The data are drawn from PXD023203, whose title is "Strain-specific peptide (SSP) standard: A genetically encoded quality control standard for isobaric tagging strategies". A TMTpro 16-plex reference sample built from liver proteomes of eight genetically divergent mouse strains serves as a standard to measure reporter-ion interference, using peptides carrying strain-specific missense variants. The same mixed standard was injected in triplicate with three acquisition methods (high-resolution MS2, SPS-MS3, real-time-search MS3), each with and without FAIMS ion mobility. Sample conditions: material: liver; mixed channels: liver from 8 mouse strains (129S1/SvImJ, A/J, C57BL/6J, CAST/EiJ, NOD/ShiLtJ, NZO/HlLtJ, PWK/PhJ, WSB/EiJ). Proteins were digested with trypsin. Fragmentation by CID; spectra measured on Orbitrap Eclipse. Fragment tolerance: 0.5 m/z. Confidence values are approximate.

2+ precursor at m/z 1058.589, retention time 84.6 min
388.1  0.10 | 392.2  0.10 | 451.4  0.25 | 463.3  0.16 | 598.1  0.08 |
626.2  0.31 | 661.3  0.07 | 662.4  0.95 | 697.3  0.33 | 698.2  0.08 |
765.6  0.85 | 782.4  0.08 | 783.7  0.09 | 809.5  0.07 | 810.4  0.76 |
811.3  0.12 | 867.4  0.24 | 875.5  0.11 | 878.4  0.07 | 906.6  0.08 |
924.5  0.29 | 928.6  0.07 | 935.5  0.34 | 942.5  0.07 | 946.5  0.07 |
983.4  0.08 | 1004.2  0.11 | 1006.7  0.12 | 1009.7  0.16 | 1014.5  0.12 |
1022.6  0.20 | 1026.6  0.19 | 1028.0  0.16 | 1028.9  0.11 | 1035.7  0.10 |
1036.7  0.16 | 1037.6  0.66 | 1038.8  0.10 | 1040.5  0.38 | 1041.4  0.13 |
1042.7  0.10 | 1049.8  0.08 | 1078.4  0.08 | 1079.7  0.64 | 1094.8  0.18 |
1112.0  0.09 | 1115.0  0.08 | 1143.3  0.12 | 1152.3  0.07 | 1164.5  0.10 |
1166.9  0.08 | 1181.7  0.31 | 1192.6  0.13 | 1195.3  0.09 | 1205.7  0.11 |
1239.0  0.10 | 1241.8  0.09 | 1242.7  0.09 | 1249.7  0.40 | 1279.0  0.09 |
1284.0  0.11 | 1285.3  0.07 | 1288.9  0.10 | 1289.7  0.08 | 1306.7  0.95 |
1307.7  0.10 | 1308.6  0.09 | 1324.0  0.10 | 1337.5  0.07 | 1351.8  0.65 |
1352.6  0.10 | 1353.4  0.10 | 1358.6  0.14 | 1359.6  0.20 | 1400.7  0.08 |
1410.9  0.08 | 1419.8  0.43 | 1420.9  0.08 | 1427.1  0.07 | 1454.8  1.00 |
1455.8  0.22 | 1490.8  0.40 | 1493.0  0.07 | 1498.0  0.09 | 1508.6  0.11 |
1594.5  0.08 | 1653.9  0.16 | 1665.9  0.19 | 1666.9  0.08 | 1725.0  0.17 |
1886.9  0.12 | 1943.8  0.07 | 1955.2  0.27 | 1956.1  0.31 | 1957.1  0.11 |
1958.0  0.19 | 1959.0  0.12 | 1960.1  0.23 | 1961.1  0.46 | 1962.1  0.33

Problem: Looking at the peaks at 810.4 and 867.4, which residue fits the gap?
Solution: The two peaks differ by 57.0; this matches glycine (G), residue mass 57.0.

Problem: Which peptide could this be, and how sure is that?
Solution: (tmtpro)-SAYALGGLGSGICPNK(tmtpro) 99%

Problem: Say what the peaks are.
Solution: y1 451.4, y3 662.4, y4 765.6, y5 878.4, y6 935.5, y7 1022.6, y8 1079.7, y9 1192.6, y10 1249.7, y11 1306.7, y12 1419.8, y13 1490.8, y14 1653.9, y15 1725.0, b1 392.2, b2 463.3, b3 626.2, b4 697.3, b5 810.4, b6 867.4, b7 924.5, b8 1037.6, b9 1094.8, b10 1181.7, b12 1351.8, b13 1454.8, b15 1665.9, b7-H2O 906.6, a5 782.4, parent-H2O^2+ 1049.8, b4 M+1 698.2, b5 M+1 811.3, b8 M+1 1038.8, y11 M+1 1307.7, b12 M+1 1352.6, y12 M+1 1420.9, b13 M+1 1455.8, b15 M+1 1666.9

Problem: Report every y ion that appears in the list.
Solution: y1, y3, y4, y5, y6, y7, y8, y9, y10, y11, y12, y13, y14 and y15.

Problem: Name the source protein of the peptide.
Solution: Carbamoyl-phosphate synthase [ammonia], mitochondrial (Cps1, Q8C196), residues 588 to 603.

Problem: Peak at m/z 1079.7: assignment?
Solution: The peak at m/z 1079.7 comes from y8, that is, the last 8 residues (GSGICPNK), charge 1+.

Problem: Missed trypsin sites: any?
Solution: No, none.